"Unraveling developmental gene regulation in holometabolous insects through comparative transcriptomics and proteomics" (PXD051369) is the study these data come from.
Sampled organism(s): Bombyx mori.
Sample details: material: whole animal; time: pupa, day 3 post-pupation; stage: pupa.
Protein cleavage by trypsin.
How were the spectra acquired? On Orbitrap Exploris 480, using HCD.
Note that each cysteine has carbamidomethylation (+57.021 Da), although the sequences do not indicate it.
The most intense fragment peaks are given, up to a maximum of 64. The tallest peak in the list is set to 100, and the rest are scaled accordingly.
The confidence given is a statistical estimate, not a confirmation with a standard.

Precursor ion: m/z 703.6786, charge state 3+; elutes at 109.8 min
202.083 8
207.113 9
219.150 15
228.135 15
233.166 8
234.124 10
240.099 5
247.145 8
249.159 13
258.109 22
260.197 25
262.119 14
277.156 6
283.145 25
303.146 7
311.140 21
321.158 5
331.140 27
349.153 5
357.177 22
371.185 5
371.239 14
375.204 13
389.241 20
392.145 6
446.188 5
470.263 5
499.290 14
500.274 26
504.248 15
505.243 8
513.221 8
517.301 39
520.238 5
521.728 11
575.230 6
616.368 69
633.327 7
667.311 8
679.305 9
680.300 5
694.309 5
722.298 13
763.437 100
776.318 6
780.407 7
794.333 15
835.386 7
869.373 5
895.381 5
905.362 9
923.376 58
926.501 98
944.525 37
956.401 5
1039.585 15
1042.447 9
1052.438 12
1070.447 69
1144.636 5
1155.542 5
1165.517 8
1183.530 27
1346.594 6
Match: GGSFSDKDEFLYFVQELK, probability 99%
PTMs: none
Formula: C98H141N21O31
Protein match: chitinase (693039, Q9GQC4)
Stretches of unproven order: G1-S3, S5-K7, L17-K18
Matched peaks: b3+ = 202.08, internal FV-CO = 219.15, internal VQ = 228.14, internal QE-H2O = 240.10, internal FV = 247.15, internal LY-CO = 249.16, internal QE = 258.11, y2+ = 260.20, internal LY = 277.16, internal YF-CO = 283.15, internal YF = 311.14, a4+ = 321.16, b4-H2O+ = 331.14, b4+ = 349.15, internal VQE = 357.18, internal FVQ = 375.20, y3+ = 389.24, internal DEF = 392.15, internal SDKD = 446.19, internal VQEL = 470.26, y4-H2O+ = 499.29, y4-NH3+ = 500.27, internal FVQE = 504.25, y4+ = 517.30, internal KDEF = 520.24, y5+ = 616.37, b7+ = 679.31, y6+ = 763.44, b8-H2O+ = 776.32, b8+ = 794.33, a9+ = 895.38, b9-H2O+ = 905.36, b9+ = 923.38, y7+ = 926.50, y8+ = 1039.59, a10+ = 1042.45, b10-H2O+ = 1052.44, b10+ = 1070.45, a11+ = 1155.54, b11-H2O+ = 1165.52, b11+ = 1183.53, b12+ = 1346.59